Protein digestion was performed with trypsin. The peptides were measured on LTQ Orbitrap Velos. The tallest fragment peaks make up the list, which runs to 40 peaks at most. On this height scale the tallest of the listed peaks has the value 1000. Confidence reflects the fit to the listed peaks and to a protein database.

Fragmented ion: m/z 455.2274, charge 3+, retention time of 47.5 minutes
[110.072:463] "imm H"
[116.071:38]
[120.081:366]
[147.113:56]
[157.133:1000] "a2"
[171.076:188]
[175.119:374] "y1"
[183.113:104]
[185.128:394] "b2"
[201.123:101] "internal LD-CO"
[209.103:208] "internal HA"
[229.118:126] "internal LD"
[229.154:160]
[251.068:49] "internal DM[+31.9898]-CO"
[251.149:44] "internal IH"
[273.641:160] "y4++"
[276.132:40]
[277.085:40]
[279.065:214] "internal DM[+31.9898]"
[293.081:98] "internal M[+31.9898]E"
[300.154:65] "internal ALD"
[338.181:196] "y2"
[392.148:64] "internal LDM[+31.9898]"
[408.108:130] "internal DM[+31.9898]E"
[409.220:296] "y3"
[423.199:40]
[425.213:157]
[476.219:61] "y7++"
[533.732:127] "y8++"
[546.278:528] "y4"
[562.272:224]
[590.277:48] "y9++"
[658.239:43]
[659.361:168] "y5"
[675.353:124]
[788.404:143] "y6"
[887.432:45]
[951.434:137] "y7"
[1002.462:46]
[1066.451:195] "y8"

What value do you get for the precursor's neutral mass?
The m/z less the proton mass (1.00728), all multiplied by 3, is 1362.660 Da.

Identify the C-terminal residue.
Arginine, R.

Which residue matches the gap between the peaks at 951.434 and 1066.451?
The match is aspartate (D): gap 115.017, residue mass 115.027.

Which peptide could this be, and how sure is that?
LALDM[+31.9898]EIHAYR
Chance of being right: 90%

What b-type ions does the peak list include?
b2.